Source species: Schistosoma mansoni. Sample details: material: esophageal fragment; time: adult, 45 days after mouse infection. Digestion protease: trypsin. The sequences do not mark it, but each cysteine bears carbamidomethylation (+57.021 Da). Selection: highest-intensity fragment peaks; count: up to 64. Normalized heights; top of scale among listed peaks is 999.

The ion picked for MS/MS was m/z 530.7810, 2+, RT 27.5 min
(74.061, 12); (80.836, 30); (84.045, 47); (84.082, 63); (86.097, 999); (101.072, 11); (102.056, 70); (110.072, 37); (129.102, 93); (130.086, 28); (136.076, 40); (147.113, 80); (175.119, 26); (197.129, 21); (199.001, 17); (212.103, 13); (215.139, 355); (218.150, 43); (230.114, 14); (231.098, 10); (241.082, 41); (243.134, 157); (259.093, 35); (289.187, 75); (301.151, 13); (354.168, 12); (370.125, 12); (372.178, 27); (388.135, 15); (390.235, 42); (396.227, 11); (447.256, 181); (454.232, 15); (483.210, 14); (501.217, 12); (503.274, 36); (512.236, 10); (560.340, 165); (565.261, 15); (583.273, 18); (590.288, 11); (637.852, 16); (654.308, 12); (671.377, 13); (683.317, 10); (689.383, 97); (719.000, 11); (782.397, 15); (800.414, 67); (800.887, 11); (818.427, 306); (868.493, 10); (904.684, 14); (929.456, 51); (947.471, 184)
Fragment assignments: 147.11 is y1 +K; 218.15 is y2 +A; 289.19 is y3 +A; 390.24 is y4 +T; 447.26 is y5 +G; 560.34 is y6 +L; 689.38 is y7 +E; 818.43 is y8 +E; 947.47 is y9 +E; 243.13 is b2 +IE; 372.18 is b3 +E; 501.22 is b4 +E; 129.10 is y1-H2O; 130.09 is y1-NH3; 671.38 is y7-H2O; 800.41 is y8-H2O; 929.46 is y9-H2O; 354.17 is b3-H2O; 483.21 is b4-H2O; 215.14 is a2; 212.10 is internal-GTA-H2O; 230.11 is internal-GTA; 231.10 is internal-EE-CO; 241.08 is internal-EE-H2O; 259.09 is internal-EE; 301.15 is internal-GTAA; 370.13 is internal-EEE-H2O; 388.14 is internal-EEE; 74.06 is T immonium; 84.05 is E-H2O immonium; 84.08 is K-NH3 immonium; 86.10 is L/I immonium; 102.06 is E immonium
Putative peptide: IEEELGTAAK [0.99]
PTMs: none | Molecular formula: C45H77N11O18 | Monoisotopic mass: 1059.5448 Da | Precursor error: +2.5 ppm | Share of listed intensity explained: 89% | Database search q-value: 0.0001